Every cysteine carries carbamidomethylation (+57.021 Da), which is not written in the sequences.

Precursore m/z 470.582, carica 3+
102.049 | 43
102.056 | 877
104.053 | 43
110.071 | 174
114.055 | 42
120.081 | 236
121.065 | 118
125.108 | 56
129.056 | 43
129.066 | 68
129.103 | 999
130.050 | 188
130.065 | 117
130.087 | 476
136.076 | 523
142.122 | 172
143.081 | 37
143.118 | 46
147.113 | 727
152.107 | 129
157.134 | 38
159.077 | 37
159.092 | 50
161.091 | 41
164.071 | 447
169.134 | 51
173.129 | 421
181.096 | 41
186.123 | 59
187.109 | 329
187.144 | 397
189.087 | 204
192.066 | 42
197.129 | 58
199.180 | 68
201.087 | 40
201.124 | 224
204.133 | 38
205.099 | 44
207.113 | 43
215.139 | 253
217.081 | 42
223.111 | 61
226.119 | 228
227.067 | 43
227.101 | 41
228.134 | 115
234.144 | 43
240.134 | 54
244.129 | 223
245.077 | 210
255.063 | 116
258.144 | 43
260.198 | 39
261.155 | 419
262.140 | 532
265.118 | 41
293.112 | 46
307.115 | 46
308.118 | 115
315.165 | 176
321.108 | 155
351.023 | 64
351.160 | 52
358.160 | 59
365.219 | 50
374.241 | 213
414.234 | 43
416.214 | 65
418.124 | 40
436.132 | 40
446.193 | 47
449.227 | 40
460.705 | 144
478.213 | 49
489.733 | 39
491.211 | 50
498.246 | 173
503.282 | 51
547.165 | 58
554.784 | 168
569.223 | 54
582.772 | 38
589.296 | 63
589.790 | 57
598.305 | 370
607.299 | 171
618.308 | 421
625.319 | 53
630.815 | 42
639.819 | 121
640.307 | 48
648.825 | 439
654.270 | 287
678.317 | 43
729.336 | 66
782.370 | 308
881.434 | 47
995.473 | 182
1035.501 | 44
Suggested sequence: LTSLNVKYNN(deam)DK, probability 0.85; else LTSLNVKYN(deam)NDK, probability 0.10
PTMs: deamidation on N10
Chemical formula: C61H100N16O22
Bond coverage: 11 of 11
Residues the ladder does not order: none
Ions assigned (first sequence):
| m/z | ion |
|---|---|
| 129.103 | y1-18 |
| 147.113 | y1 |
| 262.140 | y2 |
| 136.076 | Y immonium |
| 130.087 | y1-17 |
| 648.825 | y11^2 |
| 187.144 | a2 |
| 598.305 | y10^2 |
| 782.370 | y6 |
| 654.270 | y5 |
| 215.139 | b2 |
| 244.129 | y2-18 |
| 189.087 | y3^2 |
| 995.473 | y8 |
| 315.165 | int SLN |
| 498.246 | y8^2 |
| 554.784 | y9^2 |
| 639.819 | y11-18^2 |
| 416.214 | int TSLN |
| 589.296 | y10-18^2 |
| 197.129 | b2-18 |
| 589.790 | y10-17^2 |
| 491.211 | y4 |
| 640.307 | y11-17^2 |
| 881.434 | y7 |
| 414.234 | int SLNV |
| 489.733 | y8-17^2 |

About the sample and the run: Species: Homo sapiens. Sample details: material: colorectal tissue, microdissected cells (FFPE); clinical group: cancer. Digestion: trypsin. Frag. method: HCD.